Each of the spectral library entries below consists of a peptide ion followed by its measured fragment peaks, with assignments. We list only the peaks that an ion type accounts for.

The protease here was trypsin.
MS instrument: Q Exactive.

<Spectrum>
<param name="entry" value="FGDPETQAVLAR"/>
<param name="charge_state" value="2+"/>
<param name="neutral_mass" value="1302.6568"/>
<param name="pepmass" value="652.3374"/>
<mz>175.119 199.107 205.096 227.102 246.156 320.123 328.150 359.239 458.308 483.771 492.777 529.344 657.403 758.451 869.486 887.495 984.545 1156.584</mz>
<height>29 22 15 31 10 20 8 16 18 25 44 46 32 100 3 47 97 9</height>
<ion>"y1" "PE-CO internal" "b2" "PE internal" "y2" "b3" "PET internal" "y3" "y4" "y9-H2O^2" "y9^2" "y5" "y6" "y7" "y8-H2O" "y8" "y9" "y11"</ion>
</Spectrum>
Match confidence: high

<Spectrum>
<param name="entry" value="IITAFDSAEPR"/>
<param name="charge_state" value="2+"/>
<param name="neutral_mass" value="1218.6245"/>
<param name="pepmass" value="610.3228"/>
<mz>145.097 173.092 175.119 199.180 219.112 227.175 272.171 310.212 559.283 674.310 821.376 892.411 993.464</mz>
<height>4 4 43 85 4 36 50 4 73 54 56 20 100</height>
<ion>"TA-CO internal" "TA internal" "y1" "a2" "AF internal" "b2" "y2" "b3-H2O" "y5" "y6" "y7" "y8" "y9"</ion>
</Spectrum>
Match confidence: high

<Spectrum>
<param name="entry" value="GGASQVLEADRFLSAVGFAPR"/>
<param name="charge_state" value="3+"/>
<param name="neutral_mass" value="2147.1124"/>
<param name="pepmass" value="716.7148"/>
<mz>175.119 186.087 201.123 547.296 610.848 646.365 703.879 768.401 804.433 824.941 874.477</mz>
<height>47 6 5 34 20 6 5 24 25 100 58</height>
<ion>"y1" "b3" "LS internal" "y5" "y11^2" "y6" "y13^2" "y14^2" "y8" "y15^2" "y16^2"</ion>
</Spectrum>
Match confidence: high